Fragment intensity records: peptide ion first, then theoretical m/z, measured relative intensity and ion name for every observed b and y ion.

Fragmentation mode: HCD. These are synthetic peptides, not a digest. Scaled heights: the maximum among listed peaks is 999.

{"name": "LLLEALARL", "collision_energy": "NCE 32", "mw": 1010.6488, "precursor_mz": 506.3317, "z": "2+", "masses": [132.102, 227.175, 236.666, 288.203, 340.259, 359.240, 393.248, 469.302, 472.324, 540.339, 543.361, 672.404, 785.488, 880.561, 898.572], "heights": [13, 413, 7, 16, 35, 70, 23, 8, 113, 7, 427, 624, 999, 8, 143], "assignment": ["y1", "b2", "y4++", "y2", "b3", "y3", "y7++", "b4", "y4", "b5", "y5", "y6", "y7", "b8", "y8"]}

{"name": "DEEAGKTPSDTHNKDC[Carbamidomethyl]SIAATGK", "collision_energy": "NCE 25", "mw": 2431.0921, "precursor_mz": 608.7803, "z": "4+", "masses": [147.113, 204.134, 224.132, 245.077, 280.674, 305.182, 374.119, 376.219, 434.547, 445.157, 447.256, 468.230, 502.178, 525.766, 542.573, 560.340, 566.244, 567.934, 582.788, 601.616, 624.927, 630.273, 634.773, 644.314, 651.317, 662.622, 663.322, 686.301, 687.001, 701.841, 730.015, 759.354, 762.669, 802.870, 851.397, 901.921, 1030.432], "heights": [31, 35, 11, 619, 14, 24, 258, 60, 51, 92, 249, 402, 19, 16, 22, 53, 21, 147, 93, 117, 43, 33, 22, 46, 110, 71, 421, 26, 728, 93, 999, 39, 24, 36, 123, 74, 106], "assignment": ["y1", "y2", "y5++", "b2", "y6++", "y3", "b3", "y4", "y12+++", "b4", "y5", "y13+++", "b5", "y10++", "b15+++", "y6", "b11++", "y16+++", "y11++", "y17+++", "b17+++", "b6", "b12++", "y18+++", "y12++", "b18+++", "y19+++", "b19+++", "y20+++", "y13++", "y21+++", "y14++", "b22+++", "y15++", "y16++", "y17++", "b10"]}

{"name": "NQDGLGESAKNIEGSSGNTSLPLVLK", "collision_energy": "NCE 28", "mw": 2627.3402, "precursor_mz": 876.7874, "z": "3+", "masses": [147.113, 243.109, 260.197, 358.136, 359.265, 415.157, 528.241, 557.760, 569.402, 682.486, 714.305, 769.518, 870.566, 878.994, 958.028, 984.609, 1000.469, 1041.630, 1051.060, 1107.602, 1114.512, 1128.662, 1136.113, 1193.627, 1215.694, 1227.596, 1272.716, 1356.639, 1401.758], "heights": [177, 603, 371, 199, 194, 205, 143, 143, 999, 144, 109, 418, 303, 96, 120, 209, 87, 398, 437, 85, 205, 248, 205, 478, 137, 152, 475, 131, 276], "assignment": ["y1", "b2", "y2", "b3", "y3", "b4", "b5", "b11++", "y5", "y6", "b7", "y7", "y8", "y17++", "y19++", "y9", "b10", "y10", "y21++", "y22++", "b11", "y11", "y23++", "y24++", "y12", "b12", "y13", "b13", "y14"]}

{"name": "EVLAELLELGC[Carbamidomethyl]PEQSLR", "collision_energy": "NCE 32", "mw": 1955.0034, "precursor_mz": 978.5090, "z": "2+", "masses": [175.119, 229.118, 288.203, 342.202, 375.235, 413.239, 503.294, 542.282, 632.336, 655.366, 729.389, 768.450, 889.420, 897.493, 946.441, 1010.577, 1059.525, 1067.598, 1188.568, 1301.652, 1414.736, 1543.778, 1614.816, 1727.900], "heights": [74, 144, 28, 132, 65, 103, 86, 161, 11, 192, 388, 101, 262, 92, 999, 18, 471, 5, 497, 380, 189, 97, 62, 14], "assignment": ["y1", "b2", "y2", "b3", "y3", "b4", "y4", "b5", "y5", "b6", "y6", "b7", "y7", "b8", "y8", "b9", "y9", "b10", "y10", "y11", "y12", "y13", "y14", "y15"]}

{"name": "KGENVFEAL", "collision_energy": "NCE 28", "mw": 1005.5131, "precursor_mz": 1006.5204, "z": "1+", "masses": [429.209, 528.278, 675.346, 804.389, 875.426], "heights": [138, 720, 605, 941, 999], "assignment": ["b4", "b5", "b6", "b7", "b8"]}

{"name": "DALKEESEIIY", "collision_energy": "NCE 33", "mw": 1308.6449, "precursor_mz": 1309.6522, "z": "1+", "masses": [187.071, 295.165, 300.155, 428.250, 557.293, 686.336, 773.368, 902.410, 1010.504, 1015.494, 1128.578], "heights": [271, 24, 483, 218, 999, 843, 297, 601, 61, 674, 257], "assignment": ["b2", "y2", "b3", "b4", "b5", "b6", "b7", "b8", "y8", "b9", "b10"]}

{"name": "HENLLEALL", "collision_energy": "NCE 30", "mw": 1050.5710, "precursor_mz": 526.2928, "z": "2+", "masses": [132.102, 245.186, 267.109, 304.164, 316.223, 368.685, 381.152, 404.203, 494.236, 607.320, 736.362, 807.400, 920.484], "heights": [158, 160, 35, 129, 11, 220, 34, 103, 209, 193, 627, 999, 160], "assignment": ["y1", "y2", "b2", "b5++", "y3", "b6++", "b3", "b7++", "b4", "b5", "b6", "b7", "b8"]}

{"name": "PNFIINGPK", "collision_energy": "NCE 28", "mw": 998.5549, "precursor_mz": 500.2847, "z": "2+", "masses": [147.113, 212.103, 244.166, 301.187, 359.171, 415.230, 472.255, 528.314, 641.398, 788.466, 902.509], "heights": [999, 710, 117, 126, 264, 166, 177, 447, 298, 581, 651], "assignment": ["y1", "b2", "y2", "y3", "b3", "y4", "b4", "y5", "y6", "y7", "y8"]}

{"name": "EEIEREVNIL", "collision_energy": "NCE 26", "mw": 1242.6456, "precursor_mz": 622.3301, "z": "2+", "masses": [132.102, 245.186, 259.092, 359.229, 500.241, 556.783, 657.320, 786.363, 872.484, 885.431, 985.568, 999.474, 1112.558], "heights": [128, 165, 137, 26, 356, 166, 22, 39, 107, 219, 137, 999, 172], "assignment": ["y1", "y2", "b2", "y3", "b8++", "b9++", "b5", "b6", "y7", "b7", "y8", "b8", "b9"]}